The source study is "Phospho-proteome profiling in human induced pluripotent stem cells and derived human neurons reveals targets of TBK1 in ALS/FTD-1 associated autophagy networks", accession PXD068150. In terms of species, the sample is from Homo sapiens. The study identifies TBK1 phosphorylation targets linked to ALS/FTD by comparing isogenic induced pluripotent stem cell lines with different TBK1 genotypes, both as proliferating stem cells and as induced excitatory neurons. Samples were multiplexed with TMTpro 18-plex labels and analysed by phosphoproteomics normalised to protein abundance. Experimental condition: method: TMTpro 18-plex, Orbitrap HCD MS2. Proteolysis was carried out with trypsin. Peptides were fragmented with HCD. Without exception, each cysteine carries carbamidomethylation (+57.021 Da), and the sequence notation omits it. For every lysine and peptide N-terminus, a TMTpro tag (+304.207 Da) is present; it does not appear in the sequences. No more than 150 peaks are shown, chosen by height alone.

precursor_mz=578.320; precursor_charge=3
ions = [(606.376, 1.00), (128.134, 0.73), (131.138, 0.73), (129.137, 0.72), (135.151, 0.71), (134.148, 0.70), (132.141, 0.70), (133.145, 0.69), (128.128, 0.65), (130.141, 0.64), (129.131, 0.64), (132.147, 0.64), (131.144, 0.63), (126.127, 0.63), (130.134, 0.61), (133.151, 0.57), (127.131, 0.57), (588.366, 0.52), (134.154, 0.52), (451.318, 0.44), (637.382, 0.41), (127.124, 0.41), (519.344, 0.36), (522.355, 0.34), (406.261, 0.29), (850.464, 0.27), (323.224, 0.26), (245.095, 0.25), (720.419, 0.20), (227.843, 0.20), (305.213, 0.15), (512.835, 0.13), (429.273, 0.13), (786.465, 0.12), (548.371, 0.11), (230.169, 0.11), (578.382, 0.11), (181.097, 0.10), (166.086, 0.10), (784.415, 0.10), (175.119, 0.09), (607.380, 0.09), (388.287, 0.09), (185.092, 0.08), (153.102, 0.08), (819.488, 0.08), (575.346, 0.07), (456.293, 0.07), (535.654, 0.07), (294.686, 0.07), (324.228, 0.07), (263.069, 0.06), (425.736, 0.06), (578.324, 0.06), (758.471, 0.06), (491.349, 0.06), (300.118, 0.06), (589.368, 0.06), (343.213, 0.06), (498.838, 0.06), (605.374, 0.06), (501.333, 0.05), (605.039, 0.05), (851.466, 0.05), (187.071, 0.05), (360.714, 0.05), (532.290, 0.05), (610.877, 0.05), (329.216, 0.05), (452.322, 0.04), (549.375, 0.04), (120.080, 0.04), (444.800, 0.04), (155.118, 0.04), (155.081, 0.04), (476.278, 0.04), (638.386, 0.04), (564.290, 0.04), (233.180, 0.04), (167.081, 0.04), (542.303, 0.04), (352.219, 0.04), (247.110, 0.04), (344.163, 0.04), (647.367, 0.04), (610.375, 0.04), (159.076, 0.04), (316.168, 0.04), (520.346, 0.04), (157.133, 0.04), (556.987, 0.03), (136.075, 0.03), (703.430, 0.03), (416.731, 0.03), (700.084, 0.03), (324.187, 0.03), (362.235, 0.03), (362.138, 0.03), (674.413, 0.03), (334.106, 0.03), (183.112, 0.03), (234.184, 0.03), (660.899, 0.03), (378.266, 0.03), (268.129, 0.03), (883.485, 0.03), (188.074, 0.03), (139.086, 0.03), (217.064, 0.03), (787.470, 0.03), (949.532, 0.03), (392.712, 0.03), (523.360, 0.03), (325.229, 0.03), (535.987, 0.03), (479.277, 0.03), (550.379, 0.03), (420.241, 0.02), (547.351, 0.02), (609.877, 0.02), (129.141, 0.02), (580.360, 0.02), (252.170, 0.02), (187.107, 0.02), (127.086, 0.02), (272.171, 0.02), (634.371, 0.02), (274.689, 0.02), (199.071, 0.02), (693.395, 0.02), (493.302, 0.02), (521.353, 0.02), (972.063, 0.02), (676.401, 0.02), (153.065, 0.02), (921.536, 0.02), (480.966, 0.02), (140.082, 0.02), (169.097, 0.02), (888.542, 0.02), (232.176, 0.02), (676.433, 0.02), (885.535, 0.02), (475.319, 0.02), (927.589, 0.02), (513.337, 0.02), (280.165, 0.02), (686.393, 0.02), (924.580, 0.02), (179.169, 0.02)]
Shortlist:
  TISPM(+15.99)VM(+15.99)DAK (prob. 0.99)
Modifications: oxidation on M5 and oxidation on M7 | Intensity explained: 81% | Protein: Vinculin (VCL, P18206) | Location: 793-802 | Organism: Homo sapiens | Observed mass: 1731.938 Da | Order not shown by the fragments: none
Identified fragments:
b3 606.376
reporter ion 128.134
reporter ion 131.138
reporter ion 129.137
reporter ion 135.151
reporter ion 134.148
reporter ion 132.141
reporter ion 133.145
reporter ion 128.128
reporter ion 130.141
reporter ion 129.131
reporter ion 132.147
reporter ion 131.144
reporter ion 126.127
reporter ion 130.134
reporter ion 133.151
reporter ion 127.131
b3-H2O 588.366
reporter ion 134.154
y1 451.318
y3 637.382
reporter ion 127.124
b2 519.344
y2 522.355
b1 406.261
b5 850.464
internal-PM(+15.99) 245.095
y4-CH4SO 720.419
cleaved tag 305.213
b5-CH4SO 786.465
y4 784.415
b3 isotope 607.380
internal-SP 185.092
y5-CH4SO 819.488
internal-M(+15.99)D 263.069
a2 491.349
b3-H2O isotope 589.368
b2-H2O 501.333
b5 isotope 851.466
internal-DA 187.071
y4-CH4SO++ 360.714
y7-CH4SO++ 532.290
y1 isotope 452.322
y3 isotope 638.386
y7++ 564.290
internal-SP-H2O 167.081
internal-M(+15.99)V 247.110
internal-PM(+15.99)V 344.163
internal-DA-CO 159.076
b2 isotope 520.346
prec-CH4SO+++ 556.987
b4 703.430
internal-VM(+15.99)D 362.138
internal-M(+15.99)DA 334.106
a1 378.266
y5 883.485
b5-CH4SO isotope 787.470
b6 949.532
y4++ 392.712
y2 isotope 523.360
reporter ion 129.141
b2 2nd isotope 521.353
a6 921.536
b6-CH4SO 885.535